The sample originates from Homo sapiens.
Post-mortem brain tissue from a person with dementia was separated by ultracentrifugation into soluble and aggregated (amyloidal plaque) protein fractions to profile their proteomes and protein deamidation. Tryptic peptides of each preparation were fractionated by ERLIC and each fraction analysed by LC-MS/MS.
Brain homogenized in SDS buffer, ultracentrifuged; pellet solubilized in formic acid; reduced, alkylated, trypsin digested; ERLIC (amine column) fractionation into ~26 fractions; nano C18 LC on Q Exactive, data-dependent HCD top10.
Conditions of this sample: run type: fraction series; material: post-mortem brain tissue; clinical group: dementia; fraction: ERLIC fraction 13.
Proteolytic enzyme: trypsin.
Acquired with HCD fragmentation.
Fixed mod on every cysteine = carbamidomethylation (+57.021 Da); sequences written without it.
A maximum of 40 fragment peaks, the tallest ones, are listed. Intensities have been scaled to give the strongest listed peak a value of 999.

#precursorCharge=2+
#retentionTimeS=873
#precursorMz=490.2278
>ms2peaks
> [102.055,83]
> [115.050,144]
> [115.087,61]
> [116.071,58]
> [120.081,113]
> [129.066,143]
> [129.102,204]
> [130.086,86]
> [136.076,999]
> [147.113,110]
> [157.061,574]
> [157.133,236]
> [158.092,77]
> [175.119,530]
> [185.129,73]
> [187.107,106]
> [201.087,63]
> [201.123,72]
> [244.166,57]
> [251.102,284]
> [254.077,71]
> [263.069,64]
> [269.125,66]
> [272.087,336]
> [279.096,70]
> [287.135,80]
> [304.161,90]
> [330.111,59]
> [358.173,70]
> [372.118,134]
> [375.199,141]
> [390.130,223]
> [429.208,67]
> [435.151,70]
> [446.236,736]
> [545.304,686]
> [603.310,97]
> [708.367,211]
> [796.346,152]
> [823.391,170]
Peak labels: 136.08: immonium Y | 446.24: y4 | 545.30: y5 | 157.06: b1 | 175.12: y1 | 272.09: b2 | 251.10: DY-CO internal | 708.37: y6 | 823.39: y7 | 129.07: a1 | 375.20: y3 | 304.16: y2 | 102.06: immonium E | 287.14: y2-NH3 | 158.09: y1-NH3 | 254.08: b2-H2O | 279.10: DY internal | 435.15: b3 | 358.17: y3-NH3 | 429.21: y4-NH3 | 201.09: AE internal
Putative IDs:
1. (+42.01)-NDYVAAER	near certain, 99%
Mods: acetylation on the N-terminus
Elemental formula: C41H62N12O16
Theoretical neutral mass: 978.4407 Da
Cleavages seen: 7 of 7
Precursor neutral mass: 978.441 Da
Order not fixed by the main ion series: none